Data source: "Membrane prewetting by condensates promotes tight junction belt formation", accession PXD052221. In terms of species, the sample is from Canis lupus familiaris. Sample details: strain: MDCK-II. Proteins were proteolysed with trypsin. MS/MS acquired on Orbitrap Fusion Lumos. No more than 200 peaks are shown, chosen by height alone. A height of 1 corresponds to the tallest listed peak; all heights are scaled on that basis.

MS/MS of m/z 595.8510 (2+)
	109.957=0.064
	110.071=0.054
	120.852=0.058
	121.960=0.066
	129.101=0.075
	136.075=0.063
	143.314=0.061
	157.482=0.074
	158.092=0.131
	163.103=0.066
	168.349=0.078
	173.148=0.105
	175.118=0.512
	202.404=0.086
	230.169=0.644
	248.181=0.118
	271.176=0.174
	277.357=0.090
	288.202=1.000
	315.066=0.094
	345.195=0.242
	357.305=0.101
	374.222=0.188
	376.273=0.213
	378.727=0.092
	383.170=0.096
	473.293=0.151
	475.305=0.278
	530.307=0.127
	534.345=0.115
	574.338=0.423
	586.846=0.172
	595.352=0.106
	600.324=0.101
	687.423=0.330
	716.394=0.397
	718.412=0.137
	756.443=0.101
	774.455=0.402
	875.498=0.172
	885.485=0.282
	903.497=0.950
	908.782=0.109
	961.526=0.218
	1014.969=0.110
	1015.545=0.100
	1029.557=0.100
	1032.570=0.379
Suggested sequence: (tmt)-GSVTLSEIR [99%]
Mods: a TMT 6/10/11-plex tag on the N-terminus
Elemental formula: C48[13C]4H92N13[15N]O17
Monoisotopic mass: 1189.6869 Da
Share of listed intensity explained: 59%
Backbone bonds with an ion: 7 of 8
Stretches of unproven order: G1-S2
Annotated peaks:
y1 +R 175.118
y2 +I 288.202
y6 718.412
b2 +(tmt)-GS 374.222
b3 +V 473.293
b4 +T 574.338
b5 +L 687.423
b6 +S 774.455
b7 +E 903.497
y1-NH3 158.092
y2-NH3 271.176
b6-H2O 756.443
b7-H2O 885.485
a7 875.498
prec-H2O++ 586.846
cleaved tag 230.169